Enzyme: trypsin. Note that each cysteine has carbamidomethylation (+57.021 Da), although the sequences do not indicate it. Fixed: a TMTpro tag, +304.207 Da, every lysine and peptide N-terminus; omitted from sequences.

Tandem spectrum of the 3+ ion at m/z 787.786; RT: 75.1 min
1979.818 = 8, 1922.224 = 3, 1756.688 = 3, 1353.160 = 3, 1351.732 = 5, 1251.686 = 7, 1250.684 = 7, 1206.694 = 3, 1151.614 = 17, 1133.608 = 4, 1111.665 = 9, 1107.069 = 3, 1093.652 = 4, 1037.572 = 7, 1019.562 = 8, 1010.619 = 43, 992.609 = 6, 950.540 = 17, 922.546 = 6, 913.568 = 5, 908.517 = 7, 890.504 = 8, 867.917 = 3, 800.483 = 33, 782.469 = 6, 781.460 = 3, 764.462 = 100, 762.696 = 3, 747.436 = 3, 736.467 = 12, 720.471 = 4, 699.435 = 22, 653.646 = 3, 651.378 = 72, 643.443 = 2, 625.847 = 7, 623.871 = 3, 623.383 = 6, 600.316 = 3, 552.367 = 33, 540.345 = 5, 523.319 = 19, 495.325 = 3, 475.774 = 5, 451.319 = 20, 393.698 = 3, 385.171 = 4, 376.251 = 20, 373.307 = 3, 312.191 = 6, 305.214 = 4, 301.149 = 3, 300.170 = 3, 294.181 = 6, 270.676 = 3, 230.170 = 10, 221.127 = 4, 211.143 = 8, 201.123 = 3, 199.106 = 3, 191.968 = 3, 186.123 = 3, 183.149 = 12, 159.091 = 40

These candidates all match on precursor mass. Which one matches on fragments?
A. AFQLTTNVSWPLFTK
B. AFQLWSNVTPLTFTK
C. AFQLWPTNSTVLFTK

B: AFQLWSNVTPLTFTK.

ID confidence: 99%
Fragment ions: y1 (451.319) | y2 (552.367) | y3 (699.435) | y4 (800.483) | y5 (913.568) | y6 (1010.619) | y7 (1111.665) | b1 (376.251) | b2 (523.319) | b3 (651.378) | b4 (764.462) | b5 (950.540) | b6 (1037.572) | b7 (1151.614) | b8 (1250.684) | b9 (1351.732) | y4-H2O (782.469) | y6-H2O (992.609) | y7-H2O (1093.652) | b4-NH3 (747.436) | b6-H2O (1019.562) | b7-H2O (1133.608) | a2 (495.325) | a3 (623.383) | a4 (736.467) | a5 (922.546) | PL-CO internal (183.149) | TP internal (199.106) | VT internal (201.123) | PL internal (211.143) | TPL-H2O internal (294.181) | LW internal (300.170) | SNV internal (301.149) | TPL internal (312.191) | imm(W) (159.091) | intact tag (305.214) | b8 13C (1251.686)